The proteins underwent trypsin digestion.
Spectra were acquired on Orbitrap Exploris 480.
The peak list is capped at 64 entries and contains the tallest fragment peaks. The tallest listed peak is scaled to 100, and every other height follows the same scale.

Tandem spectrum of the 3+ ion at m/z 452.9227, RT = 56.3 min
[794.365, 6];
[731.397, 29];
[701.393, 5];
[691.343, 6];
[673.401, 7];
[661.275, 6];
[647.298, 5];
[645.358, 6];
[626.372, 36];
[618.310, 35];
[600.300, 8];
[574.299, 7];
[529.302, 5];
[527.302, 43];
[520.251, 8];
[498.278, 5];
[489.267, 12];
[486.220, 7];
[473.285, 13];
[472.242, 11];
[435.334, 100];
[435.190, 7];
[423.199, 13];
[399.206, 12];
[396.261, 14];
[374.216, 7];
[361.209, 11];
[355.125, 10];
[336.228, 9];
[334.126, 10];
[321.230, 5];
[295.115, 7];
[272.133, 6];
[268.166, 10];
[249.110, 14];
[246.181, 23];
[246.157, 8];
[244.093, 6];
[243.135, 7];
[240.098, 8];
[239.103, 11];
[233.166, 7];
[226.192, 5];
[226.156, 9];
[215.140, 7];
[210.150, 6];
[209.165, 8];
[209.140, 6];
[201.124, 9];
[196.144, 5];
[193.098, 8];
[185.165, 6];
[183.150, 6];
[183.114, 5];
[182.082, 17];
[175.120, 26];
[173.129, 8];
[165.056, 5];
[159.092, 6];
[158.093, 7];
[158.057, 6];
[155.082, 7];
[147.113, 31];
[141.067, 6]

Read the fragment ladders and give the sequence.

Precursor: m/z 452.9227; charge: 3+; neutral mass: 1355.746 Da.

y-ion ladder, read starting at the C-terminus, from H2O plus a proton (19.018):
y1 147.113: +128.095 = K
y2 246.181: +99.068 = V
y3 361.209: +115.028 = D
y4 489.267: +128.058 = Q
y5 618.310: +129.043 = E
y6 731.397: +113.087 = L/I
Step from the last y ion to MH+: 625.36 = an unread stretch

b-ion ladder, read starting at the N-terminus, from a single proton (1.007):
b2 226.156: +225.149 = perhaps K + P (order unknown)
b4 396.261: +170.105 = perhaps A + V, or G + L/I (order unknown)
b5 527.302: +131.041 = M
b6 626.372: +99.070 = V

Reading, N- to C-terminus: (225.149 Da)(170.105 Da)MVLEQDVK (unresolved stretches are given as masses). Mass does not tell L from I, so L stands for either.

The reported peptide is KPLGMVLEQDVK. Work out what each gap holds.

Gap 225.149 -> KP (225.148)
Gap 170.105 -> LG (170.106)
The whole peptide comes to 1355.748 Da, against 1355.746 measured.

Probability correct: 0.99
Peak identities:
- y1, 147.113
- y2, 246.181
- y3, 361.209
- y4, 489.267
- y5, 618.310
- y6, 731.397
- b2, 226.156
- b4, 396.261
- b5, 527.302
- b6, 626.372
- y4-NH3, 472.242
- y5-H2O, 600.300
- b3-H2O, 321.230
- int(PLG), 268.166
- int(PLGM), 399.206
- int(LEQD), 486.220
- int(PLGMV), 498.278